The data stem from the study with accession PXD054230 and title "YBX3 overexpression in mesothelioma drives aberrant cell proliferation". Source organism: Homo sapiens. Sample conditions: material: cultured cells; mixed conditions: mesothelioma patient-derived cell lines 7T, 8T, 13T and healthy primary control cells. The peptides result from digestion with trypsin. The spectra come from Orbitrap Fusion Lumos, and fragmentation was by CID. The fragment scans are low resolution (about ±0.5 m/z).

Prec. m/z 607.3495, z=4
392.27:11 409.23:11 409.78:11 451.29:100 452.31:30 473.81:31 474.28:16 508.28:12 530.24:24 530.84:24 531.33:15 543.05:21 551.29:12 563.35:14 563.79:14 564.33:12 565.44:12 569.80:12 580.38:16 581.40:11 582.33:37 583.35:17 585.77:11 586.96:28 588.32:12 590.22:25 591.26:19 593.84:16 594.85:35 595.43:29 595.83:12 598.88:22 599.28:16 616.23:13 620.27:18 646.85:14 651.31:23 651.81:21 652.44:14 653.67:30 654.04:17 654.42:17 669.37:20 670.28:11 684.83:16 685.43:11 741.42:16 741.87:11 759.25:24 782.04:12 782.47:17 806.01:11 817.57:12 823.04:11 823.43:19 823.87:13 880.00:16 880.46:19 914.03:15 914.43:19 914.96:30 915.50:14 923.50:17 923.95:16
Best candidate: [TMTpro]-TLQGLEIELQSQLSMK[TMTpro]
Chance of being right: 70%
Next best: [TMTpro]-TIQGLEIELQSQLSMK[TMTpro] [30%]
I/L variants: identical fragment masses.
What each peak is, taking the likeliest candidate:
| m/z | ion |
|---|---|
| 451.29 | y_1+ |
| 452.31 | y_1+ isotope |
| 473.81 | b_6++ |
| 582.33 | y_2+ |
| 583.35 | y_2+ isotope |
| 594.85 | b_8++ |
| 669.37 | y_3+ |
| 670.28 | y_3+ isotope |
| 782.47 | y_4+ |
| 817.57 | b_5+ |
| 823.04 | b_12++ |